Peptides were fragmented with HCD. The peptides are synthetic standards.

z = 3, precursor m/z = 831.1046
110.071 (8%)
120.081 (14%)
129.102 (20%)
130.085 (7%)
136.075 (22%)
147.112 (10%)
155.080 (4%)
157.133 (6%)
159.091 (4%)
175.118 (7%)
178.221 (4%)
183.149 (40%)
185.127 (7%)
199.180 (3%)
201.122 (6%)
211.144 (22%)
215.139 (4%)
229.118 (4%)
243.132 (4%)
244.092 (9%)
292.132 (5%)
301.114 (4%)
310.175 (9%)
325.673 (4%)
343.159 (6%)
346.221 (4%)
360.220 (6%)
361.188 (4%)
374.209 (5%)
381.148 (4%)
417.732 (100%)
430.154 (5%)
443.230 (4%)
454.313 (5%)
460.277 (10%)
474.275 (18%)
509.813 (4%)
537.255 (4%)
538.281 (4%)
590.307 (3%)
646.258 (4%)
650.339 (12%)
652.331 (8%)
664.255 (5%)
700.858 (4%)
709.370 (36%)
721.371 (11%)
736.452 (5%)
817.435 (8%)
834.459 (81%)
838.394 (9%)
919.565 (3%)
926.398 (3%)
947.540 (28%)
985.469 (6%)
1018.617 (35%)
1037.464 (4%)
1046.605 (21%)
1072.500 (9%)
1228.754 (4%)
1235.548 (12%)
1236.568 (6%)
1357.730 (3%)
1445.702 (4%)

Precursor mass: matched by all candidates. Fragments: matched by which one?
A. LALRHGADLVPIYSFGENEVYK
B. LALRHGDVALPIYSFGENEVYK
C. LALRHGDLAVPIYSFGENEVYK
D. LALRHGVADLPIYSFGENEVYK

A, which is LALRHGADLVPIYSFGENEVYK.

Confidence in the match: confident
Matched peaks: [(110.07, "H immonium"), (120.08, "F immonium"), (129.10, "y1-H2O"), (130.09, "y1-NH3"), (136.08, "Y immonium"), (147.11, "y1"), (157.13, "a2"), (183.15, "int PI-CO"), (185.13, "b2"), (201.12, "int DL-CO"), (211.14, "int PI"), (229.12, "int DL"), (244.09, "int EN"), (301.11, "int GEN"), (310.18, "y2"), (343.16, "int NEV"), (360.22, "b7++"), (374.21, "int PIY"), (417.73, "b8++"), (430.15, "int GENE"), (454.31, "b4"), (474.28, "b9++"), (538.28, "y4"), (652.33, "y5"), (817.44, "b8-NH3"), (834.46, "b8"), (838.39, "y7"), (947.54, "b9"), (985.47, "y8"), (1018.62, "a10"), (1046.61, "b10"), (1072.50, "y9"), (1235.55, "y10"), (1445.70, "y12")]